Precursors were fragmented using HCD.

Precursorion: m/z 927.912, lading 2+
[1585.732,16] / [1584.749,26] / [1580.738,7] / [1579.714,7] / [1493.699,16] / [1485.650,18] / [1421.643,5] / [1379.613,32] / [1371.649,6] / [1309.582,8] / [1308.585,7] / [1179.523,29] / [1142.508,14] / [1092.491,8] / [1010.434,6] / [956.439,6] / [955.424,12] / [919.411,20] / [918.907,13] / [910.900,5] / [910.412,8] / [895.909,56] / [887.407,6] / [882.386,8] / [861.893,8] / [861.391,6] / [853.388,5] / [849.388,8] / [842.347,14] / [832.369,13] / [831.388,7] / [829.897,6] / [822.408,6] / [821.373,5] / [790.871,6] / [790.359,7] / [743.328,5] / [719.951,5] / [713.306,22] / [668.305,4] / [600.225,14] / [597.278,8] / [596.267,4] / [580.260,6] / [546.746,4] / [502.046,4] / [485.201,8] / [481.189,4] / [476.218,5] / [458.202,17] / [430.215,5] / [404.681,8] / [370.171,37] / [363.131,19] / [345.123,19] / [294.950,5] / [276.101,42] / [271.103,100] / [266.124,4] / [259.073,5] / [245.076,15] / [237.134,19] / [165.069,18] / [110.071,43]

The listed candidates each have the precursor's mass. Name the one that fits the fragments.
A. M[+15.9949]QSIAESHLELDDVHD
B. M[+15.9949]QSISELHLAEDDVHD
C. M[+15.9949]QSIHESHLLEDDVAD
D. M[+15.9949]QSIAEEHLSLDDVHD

A fits best.

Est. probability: 0.99
What each peak is:
- 271.103: y2+
- 370.171: y3+
- 485.201: y4+
- 600.225: y5+
- 713.306: y6+
- 842.347: y7+
- 955.424: y8+
- 1092.491: y9+
- 546.746: y9++
- 1179.523: y10+
- 1308.585: y11+
- 1379.613: y12+
- 1579.714: y14+
- 790.359: y14++
- 276.101: b2+
- 363.131: b3+
- 476.218: b4+
- 1142.508: b10+
- 1485.650: b13+
- 743.328: b13++
- 861.391: b15++
- 259.073: b2-NH3+
- 345.123: b3-H2O+
- 458.202: b4-H2O+
- 882.386: b8-H2O+
- 1421.643: b13-CH4SO+
- 895.909: p-CH4SO++
- 918.907: p-H2O++
- 919.411: p-NH3++
- 237.134: VH internal
- 110.071: Imm-H
- 861.893: b15++ isotope
- 1309.582: y11+ isotope